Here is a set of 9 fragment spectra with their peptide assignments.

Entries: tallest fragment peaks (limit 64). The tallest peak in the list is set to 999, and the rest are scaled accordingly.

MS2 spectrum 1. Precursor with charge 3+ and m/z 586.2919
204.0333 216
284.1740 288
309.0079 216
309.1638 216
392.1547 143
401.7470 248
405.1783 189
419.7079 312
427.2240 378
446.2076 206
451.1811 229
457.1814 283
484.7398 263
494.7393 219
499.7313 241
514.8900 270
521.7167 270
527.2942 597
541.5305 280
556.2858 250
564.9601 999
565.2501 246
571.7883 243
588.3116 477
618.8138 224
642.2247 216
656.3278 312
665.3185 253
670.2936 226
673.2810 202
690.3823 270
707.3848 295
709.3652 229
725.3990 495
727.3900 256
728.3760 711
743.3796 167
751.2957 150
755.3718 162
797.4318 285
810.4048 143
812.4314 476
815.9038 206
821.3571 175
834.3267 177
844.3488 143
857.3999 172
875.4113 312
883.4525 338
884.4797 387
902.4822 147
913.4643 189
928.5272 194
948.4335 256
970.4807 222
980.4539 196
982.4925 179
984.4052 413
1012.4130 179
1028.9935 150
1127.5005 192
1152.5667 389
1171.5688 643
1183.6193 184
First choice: RQELEAM[+15.9949]ASELQAHK
Match probability: 90%
Close rivals: none found
Assigned peaks:
* 284.1740 = y2
* 725.3990 = y6
* 812.4314 = y7
* 883.4525 = y8
* 527.2942 = b4
* 656.3278 = b5
* 707.3848 = y6-H2O
* 709.3652 = b6-H2O
* 564.9601 = p-CH4SO+++

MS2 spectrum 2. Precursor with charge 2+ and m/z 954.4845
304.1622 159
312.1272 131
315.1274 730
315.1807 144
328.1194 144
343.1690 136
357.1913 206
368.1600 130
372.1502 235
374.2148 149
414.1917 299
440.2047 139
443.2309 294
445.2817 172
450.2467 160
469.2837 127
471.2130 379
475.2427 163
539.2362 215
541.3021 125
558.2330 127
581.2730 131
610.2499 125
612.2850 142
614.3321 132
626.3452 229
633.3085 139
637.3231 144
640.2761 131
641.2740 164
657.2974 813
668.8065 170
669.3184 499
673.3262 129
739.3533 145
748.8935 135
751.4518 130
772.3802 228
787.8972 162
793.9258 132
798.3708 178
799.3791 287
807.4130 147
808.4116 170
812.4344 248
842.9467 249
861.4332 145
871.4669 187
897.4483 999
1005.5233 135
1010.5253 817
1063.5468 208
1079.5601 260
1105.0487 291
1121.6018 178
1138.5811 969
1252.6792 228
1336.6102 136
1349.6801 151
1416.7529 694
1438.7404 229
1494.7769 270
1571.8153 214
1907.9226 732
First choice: DAQVGWIQIVEDLHER
Match probability: 99%
Close rivals: none found
Assigned peaks:
* 304.1622 = y2
* 669.3184 = y5
* 798.3708 = y6
* 897.4483 = y7
* 1010.5253 = y8
* 1138.5811 = y9
* 626.3452 = y10++
* 1494.7769 = y12
* 315.1274 = b3
* 414.1917 = b4
* 471.2130 = b5
* 657.2974 = b6
* 640.2761 = b6-NH3
* 357.1913 = internal-GWI

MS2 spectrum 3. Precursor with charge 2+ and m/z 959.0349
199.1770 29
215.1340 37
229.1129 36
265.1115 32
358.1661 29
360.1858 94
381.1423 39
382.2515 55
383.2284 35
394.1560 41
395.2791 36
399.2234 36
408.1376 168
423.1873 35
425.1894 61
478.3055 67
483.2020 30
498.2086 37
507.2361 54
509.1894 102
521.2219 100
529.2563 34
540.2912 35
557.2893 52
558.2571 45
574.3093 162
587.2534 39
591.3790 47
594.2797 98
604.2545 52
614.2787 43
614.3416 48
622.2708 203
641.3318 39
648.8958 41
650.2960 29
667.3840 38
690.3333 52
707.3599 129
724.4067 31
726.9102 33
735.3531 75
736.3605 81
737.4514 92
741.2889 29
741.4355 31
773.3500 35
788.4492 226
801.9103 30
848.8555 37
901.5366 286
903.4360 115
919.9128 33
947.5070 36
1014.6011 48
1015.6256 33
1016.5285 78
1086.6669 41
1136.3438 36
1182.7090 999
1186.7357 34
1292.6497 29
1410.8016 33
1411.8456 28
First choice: ITYEDLPAIITIQDAIK
Match probability: 90%
Close rivals: none found
Assigned peaks:
* 574.3093 = y5
* 788.4492 = y7
* 901.5366 = y8
* 1014.6011 = y9
* 1182.7090 = y11
* 1410.8016 = y13
* 507.2361 = b4
* 622.2708 = b5
* 735.3531 = b6
* 903.4360 = b8
* 1016.5285 = b9
* 557.2893 = y5-NH3
* 360.1858 = b3-H2O
* 604.2545 = b5-H2O
* 707.3599 = a6
* 394.1560 = internal-TYE
* 408.1376 = internal-YED
* 509.1894 = internal-TYED
* 521.2219 = internal-YEDL

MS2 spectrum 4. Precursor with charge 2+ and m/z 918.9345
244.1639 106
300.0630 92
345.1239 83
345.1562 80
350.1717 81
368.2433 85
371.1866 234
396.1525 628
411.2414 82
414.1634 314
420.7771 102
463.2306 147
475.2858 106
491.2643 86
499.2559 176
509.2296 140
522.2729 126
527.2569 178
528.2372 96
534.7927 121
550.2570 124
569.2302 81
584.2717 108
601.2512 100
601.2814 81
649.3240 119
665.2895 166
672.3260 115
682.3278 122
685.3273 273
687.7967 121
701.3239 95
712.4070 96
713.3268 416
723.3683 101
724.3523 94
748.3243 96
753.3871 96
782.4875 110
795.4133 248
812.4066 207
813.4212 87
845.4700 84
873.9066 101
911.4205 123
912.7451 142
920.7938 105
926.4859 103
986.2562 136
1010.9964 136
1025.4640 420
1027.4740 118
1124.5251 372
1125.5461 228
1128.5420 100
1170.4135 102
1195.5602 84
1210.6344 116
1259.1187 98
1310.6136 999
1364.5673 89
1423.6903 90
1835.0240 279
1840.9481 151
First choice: YSYLWVDDLQEFMK
Match probability: 90%
Close rivals: none found
Assigned peaks:
* 682.3278 = y5
* 795.4133 = y6
* 1025.4640 = y8
* 1124.5251 = y9
* 1310.6136 = y10
* 1423.6903 = y11
* 414.1634 = b3
* 527.2569 = b4
* 713.3268 = b5
* 812.4066 = b6
* 665.2895 = y5-NH3
* 396.1525 = b3-H2O
* 509.2296 = b4-H2O
* 499.2559 = a4

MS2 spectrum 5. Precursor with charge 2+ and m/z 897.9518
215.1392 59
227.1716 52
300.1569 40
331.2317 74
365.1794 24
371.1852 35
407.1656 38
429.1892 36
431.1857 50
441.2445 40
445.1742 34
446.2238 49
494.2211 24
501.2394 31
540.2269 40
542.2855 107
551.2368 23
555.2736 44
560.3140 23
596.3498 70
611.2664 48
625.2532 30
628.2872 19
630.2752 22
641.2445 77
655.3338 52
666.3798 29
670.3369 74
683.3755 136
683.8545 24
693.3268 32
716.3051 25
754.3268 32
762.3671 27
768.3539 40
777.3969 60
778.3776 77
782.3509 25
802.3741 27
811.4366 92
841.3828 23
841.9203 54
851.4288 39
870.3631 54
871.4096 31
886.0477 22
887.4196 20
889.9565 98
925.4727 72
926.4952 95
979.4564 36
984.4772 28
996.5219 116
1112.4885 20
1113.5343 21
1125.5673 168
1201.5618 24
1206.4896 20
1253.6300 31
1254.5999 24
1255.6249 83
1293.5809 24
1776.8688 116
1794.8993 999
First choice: LEGELQEANQSHQALK
Match probability: 99%
Close rivals: none found
Assigned peaks:
* 331.2317 = y3
* 596.3498 = y5
* 683.3755 = y6
* 811.4366 = y7
* 925.4727 = y8
* 996.5219 = y9
* 1125.5673 = y10
* 1253.6300 = y11
* 683.8545 = y12++
* 300.1569 = b3
* 542.2855 = b5
* 670.3369 = b6
* 984.4772 = b9
* 768.3539 = b14++
* 782.3509 = b7-NH3
* 215.1392 = a2
* 1794.8993 = p

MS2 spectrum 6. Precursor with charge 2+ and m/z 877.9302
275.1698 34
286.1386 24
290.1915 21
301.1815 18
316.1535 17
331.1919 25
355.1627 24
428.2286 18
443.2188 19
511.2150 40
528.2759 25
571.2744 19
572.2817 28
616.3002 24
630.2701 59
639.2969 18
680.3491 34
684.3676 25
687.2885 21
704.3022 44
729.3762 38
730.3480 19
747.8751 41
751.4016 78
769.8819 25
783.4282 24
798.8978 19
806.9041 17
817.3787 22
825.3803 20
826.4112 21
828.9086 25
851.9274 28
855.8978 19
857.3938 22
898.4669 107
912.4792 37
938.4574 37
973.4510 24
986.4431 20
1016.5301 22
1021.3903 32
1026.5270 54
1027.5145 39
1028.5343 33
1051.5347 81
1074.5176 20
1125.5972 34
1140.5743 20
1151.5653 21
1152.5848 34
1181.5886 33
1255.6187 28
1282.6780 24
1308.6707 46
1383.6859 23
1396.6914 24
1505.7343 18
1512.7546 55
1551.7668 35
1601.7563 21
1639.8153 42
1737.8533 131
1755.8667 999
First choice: DTTEKELLDSYIDGR
Match probability: 90%
Close rivals: none found
Assigned peaks:
* 825.3803 = y7
* 938.4574 = y8
* 1051.5347 = y9
* 1308.6707 = y11
* 769.8819 = y13++
* 1639.8153 = y14
* 704.3022 = b6
* 817.3787 = b7
* 443.2188 = y4-NH3
* 687.2885 = b6-NH3
* 912.4792 = b8-H2O
* 1027.5145 = b9-H2O
* 639.2969 = b11-H2O++

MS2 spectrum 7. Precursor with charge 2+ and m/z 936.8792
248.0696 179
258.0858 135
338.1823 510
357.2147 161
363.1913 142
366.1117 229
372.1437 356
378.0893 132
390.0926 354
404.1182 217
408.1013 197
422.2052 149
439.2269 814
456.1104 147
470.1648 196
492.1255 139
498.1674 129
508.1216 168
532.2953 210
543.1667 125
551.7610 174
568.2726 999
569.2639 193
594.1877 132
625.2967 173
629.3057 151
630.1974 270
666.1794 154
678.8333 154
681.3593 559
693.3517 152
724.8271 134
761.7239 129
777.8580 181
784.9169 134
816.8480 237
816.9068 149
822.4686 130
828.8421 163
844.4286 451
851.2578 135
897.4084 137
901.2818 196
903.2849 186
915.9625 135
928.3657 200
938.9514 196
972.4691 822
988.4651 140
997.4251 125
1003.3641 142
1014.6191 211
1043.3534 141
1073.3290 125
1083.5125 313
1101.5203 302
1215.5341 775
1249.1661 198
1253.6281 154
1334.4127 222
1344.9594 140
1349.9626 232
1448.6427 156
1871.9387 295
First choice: C[+57.0215]SC[+57.0215]SYNEQYLETYR
Match probability: 99%
Close rivals: none found
Assigned peaks:
* 338.1823 = y2
* 439.2269 = y3
* 568.2726 = y4
* 681.3593 = y5
* 844.4286 = y6
* 972.4691 = y7
* 1101.5203 = y8
* 248.0696 = b2
* 408.1013 = b3
* 901.2818 = b7
* 422.2052 = y3-NH3
* 1083.5125 = y8-H2O
* 1448.6427 = y11-NH3
* 724.8271 = y11-NH3++
* 390.0926 = b3-H2O
* 928.3657 = p-NH3++
* 498.1674 = internal-SC[+57.0215]SY

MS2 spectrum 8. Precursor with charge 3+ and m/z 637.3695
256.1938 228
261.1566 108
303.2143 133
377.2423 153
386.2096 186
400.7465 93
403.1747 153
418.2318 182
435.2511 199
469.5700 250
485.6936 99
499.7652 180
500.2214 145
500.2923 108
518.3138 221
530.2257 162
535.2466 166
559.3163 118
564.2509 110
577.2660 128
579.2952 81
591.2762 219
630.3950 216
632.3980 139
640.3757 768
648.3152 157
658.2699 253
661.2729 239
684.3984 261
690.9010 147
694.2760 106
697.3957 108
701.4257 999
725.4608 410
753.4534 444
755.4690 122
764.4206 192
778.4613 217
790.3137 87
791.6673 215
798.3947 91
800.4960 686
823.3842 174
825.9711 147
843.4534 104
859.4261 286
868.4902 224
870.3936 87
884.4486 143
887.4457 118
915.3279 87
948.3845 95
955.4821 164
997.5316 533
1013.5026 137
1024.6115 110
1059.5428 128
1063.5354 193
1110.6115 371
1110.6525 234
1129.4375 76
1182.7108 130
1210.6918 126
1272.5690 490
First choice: REQLLLDELVALVDKR
Match probability: 99%
Close rivals: none found
Assigned peaks:
* 303.2143 = y2
* 630.3950 = y5
* 701.4257 = y6
* 800.4960 = y7
* 400.7465 = y7++
* 640.3757 = b5
* 753.4534 = b6
* 868.4902 = b7
* 997.5316 = b8
* 1110.6115 = b9
* 697.3957 = b12++
* 500.2923 = y4-NH3
* 684.3984 = y6-NH3
* 1024.6115 = y9-H2O
* 386.2096 = a3
* 725.4608 = a6

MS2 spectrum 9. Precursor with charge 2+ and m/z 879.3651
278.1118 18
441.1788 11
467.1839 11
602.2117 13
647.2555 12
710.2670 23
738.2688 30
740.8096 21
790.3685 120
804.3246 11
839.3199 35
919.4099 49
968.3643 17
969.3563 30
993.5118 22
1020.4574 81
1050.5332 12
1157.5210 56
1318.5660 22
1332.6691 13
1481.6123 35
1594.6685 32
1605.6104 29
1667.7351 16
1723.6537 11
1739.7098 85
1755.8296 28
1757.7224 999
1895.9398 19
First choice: YNYC[+57.0215]HTEPC[+57.0215]C[+57.0215]VVR
Match probability: 99%
Close rivals: none found
Assigned peaks:
* 790.3685 = y6
* 919.4099 = y7
* 1020.4574 = y8
* 1157.5210 = y9
* 740.8096 = y11++
* 1594.6685 = y12
* 278.1118 = b2
* 441.1788 = b3
* 738.2688 = b5
* 839.3199 = b6
* 968.3643 = b7
* 1757.7224 = p

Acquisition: Species sampled: Mus musculus. Peptides were generated by digestion with trypsin. Data acquired on timsTOF Pro. Fragment peaks have been charge-reduced to 1+ wherever their charge could be determined.